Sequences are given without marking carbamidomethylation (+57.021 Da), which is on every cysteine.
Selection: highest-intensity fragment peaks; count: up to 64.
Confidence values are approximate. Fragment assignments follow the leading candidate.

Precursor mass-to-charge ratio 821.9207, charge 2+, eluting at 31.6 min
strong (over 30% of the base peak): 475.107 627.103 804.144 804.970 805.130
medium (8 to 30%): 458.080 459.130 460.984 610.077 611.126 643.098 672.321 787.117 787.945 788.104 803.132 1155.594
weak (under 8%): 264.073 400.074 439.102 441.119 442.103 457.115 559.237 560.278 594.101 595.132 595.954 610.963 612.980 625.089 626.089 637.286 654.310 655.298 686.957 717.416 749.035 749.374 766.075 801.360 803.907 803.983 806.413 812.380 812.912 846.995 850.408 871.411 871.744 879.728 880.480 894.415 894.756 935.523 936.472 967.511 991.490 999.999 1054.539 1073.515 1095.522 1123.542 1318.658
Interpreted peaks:
* 717.416 = y7
* 812.912 = precursor-H2O++
* 880.480 = y8
* 967.511 = y9
* 1054.539 = y10
* 1155.594 = y11
* 1318.658 = y12
Peptide: NPLYTSSYGTGELIK
Confidence: fairly confident, 90%
Modifications: none
Precursor mass error: +1.1 ppm
Matched intensity: 5%
Cleavages seen: 6 of 14

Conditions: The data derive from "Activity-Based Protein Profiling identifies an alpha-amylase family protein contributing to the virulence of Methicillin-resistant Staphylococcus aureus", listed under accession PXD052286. Taxon: Staphylococcus aureus. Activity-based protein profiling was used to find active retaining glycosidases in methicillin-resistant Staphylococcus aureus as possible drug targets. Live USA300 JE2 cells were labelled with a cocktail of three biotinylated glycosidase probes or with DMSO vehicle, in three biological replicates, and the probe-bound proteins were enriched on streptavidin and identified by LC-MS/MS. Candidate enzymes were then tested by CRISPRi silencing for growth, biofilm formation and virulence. Recorded for this sample: strain: USA300 JE2; material: cells; medium: tryptic soy agar with 100 mM MgCl2; time: 24 h growth; extract: streptavidin enrichment of probe-labelled proteins. Digestion enzyme: trypsin. Instrument = LTQ Orbitrap; fragmentation = CID.